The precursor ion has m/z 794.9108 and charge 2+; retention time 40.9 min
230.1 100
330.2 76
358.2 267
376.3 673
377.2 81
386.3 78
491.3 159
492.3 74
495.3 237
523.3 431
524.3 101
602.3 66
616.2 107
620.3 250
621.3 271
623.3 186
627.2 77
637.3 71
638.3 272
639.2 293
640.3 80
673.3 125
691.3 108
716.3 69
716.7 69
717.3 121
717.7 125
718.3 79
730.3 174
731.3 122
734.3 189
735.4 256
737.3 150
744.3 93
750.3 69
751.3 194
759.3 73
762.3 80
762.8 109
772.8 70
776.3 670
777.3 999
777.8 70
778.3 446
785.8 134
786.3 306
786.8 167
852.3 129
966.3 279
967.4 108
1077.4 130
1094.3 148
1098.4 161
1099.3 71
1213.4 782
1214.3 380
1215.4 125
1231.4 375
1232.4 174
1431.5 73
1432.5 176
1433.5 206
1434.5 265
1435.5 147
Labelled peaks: 1213.4 -> b8, 376.3 -> y1, 1214.3 -> b8 isotope, 1231.4 -> y8, 786.3 -> precursor-18^2+, 966.3 -> y6, 358.2 -> b1, 620.3 -> y3, 495.3 -> b2, 751.3 -> y4, 734.3 -> y4-17, 623.3 -> b3, 1232.4 -> y8 isotope, 1098.4 -> b7, 491.3 -> y2, 737.3 -> b4, 1094.3 -> y7, 852.3 -> y5, 967.4 -> y6 isotope, 616.2 -> y8^2+, 377.2 -> y1 isotope, 330.2 -> a1, 1099.3 -> b7 isotope, 602.3 -> y3-18
Putative peptide: [TMT6plex]-QHQNTMEDK[TMT6plex] - 99%
Formula: C60[13C]8H111N17[15N]2O22S
Precursor error: -0.7 ppm
Cleavages seen: 8 of 8
Source protein: DNA-dependent protein kinase catalytic subunit (PRKDC, P78527)
Residues: 2351-2359
Species: Homo sapiens
Neutral mass: 1587.807 Da

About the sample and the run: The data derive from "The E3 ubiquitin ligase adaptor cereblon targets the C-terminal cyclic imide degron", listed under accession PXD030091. The study covers Homo sapiens and Bos taurus. The sample: strain: MM.1S; material: cells. Enzymatic digestion was performed using trypsin. Instrument used: Orbitrap Fusion Lumos. Fragmentation used: CID. Fragments were measured at unit resolution, so match them within 0.5 m/z.